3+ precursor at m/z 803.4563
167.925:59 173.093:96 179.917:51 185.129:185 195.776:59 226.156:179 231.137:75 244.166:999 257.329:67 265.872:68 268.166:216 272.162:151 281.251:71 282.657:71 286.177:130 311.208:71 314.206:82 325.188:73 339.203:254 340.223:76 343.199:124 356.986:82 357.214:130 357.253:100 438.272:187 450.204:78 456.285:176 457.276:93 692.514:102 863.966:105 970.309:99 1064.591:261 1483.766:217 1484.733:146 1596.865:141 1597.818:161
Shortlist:
#1 ALTAVILSYANNINHITELIPK, 90%
Mods: none
Calculated monoisotopic mass: 2407.3475 Da
Precursor neutral mass: 2407.347 Da
Ions assigned:
244.166,y2
339.203,b4-18
268.166,b3-18
438.272,b5-18
185.129,b2
226.156,y2-18
456.285,b5
272.162,internal TAV
286.177,b3
357.214,b4
863.966,y15(2+)
357.253,y3
173.093,internal TA
314.206,internal ILS
340.223,y3-17

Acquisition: The specimen is from Fusarium graminearum. Sample conditions: extract: stress granule-enriched fraction. The protease here was trypsin. Mass spectrometer: Q Exactive.